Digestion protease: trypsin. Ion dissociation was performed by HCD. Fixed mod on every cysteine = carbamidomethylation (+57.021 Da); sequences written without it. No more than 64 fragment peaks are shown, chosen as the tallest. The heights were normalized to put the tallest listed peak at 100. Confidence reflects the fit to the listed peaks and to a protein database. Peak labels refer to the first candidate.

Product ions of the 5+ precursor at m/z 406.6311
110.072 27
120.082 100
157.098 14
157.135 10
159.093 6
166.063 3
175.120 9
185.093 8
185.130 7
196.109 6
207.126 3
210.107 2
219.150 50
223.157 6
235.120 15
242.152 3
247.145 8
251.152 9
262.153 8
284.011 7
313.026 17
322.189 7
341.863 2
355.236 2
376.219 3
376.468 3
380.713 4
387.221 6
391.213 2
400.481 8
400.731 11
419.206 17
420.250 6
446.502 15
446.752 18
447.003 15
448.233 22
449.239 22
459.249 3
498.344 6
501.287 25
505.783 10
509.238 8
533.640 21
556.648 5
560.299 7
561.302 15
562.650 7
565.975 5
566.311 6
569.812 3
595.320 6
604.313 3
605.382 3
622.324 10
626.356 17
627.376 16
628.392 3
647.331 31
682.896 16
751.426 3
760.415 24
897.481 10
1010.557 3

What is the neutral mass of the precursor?
Applying (m/z − 1.00728) × 5 yields 2028.119 Da.

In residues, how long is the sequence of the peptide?
It has 17 residues.

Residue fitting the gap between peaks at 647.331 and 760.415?
Here the gap is 113.084, a match for leucine or isoleucine (L/I) with its residue mass of 113.084.

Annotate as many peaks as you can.
y1 +R 175.120, y2 +F 322.189, y3 +H 459.249, y4 +T 560.299, y5 +S 647.331, y6 +L 760.415, y6++ 380.713, y7 +H 897.481, y7++ 449.239, y8 +I 1010.557, y8++ 505.783, y9++ +Q 569.812, y10++ +L 626.356, y11++ +I 682.896, y12++ +H 751.426, y12+++ 501.287, y13+++ +P 533.640, y14+++ +S 562.650, b2 +VF 247.145, y9-NH3++ 561.302, a2 219.150, int. PS-CO 157.098, int. PS 185.093, int. PH-CO 207.126, int. HI-CO 223.157, int. PH 235.120, int. LQ 242.152, int. HI 251.152, int. ILQ 355.236, int. PSPH 419.206, Imm-H 110.072, Imm-F 120.082

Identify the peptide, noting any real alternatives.
VFPSPHILQIHLSTHFR
Conf.: 0.99

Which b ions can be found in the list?
b2.

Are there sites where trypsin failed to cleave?
No missed cleavages.

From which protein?
Zinc finger and BTB domain-containing protein 18 (ZBTB18, Q99592), residues 378 to 394.